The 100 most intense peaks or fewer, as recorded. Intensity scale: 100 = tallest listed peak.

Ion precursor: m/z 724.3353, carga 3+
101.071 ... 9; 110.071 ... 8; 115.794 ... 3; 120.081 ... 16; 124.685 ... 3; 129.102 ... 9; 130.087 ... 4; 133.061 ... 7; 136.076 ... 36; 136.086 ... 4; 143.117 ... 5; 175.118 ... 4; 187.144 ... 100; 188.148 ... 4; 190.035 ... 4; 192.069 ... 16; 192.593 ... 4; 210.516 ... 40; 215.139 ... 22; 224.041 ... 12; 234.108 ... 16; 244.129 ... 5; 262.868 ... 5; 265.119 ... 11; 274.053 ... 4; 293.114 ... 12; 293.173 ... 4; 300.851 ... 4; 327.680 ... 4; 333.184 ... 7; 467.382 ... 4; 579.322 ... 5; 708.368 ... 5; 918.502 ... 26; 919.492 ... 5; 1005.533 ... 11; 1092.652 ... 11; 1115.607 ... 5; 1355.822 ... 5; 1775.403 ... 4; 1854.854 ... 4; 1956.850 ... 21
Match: TLYEYEDDHSPIEFVTGR 90%
Modified residues: none; Mass error: -0.6 ppm; Intensity explained: 59%; Organism: Bacillus subtilis; Observed mass: 2169.984 Da; Order not fixed by the main ion series: T1-L2, Y3-H9, P11-I12, F14-V15, T16-G17
Annotation: 175.118 (y1), 333.184 (y3), 579.322 (y5), 708.368 (y6), 918.502 (y8), 1005.533 (y9), 1956.850 (y16), 215.139 (b2), 187.144 (a2), 265.119 (YE-CO internal), 293.114 (YE internal), 110.071 (immonium H), 120.081 (immonium F), 136.076 (immonium Y), 188.148 (a2 isotope)

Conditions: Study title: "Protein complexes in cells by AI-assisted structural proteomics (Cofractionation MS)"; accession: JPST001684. The sample was obtained from Bacillus subtilis subsp. subtilis str. 168. The digesting enzyme was trypsin. The peptides were measured on Q Exactive.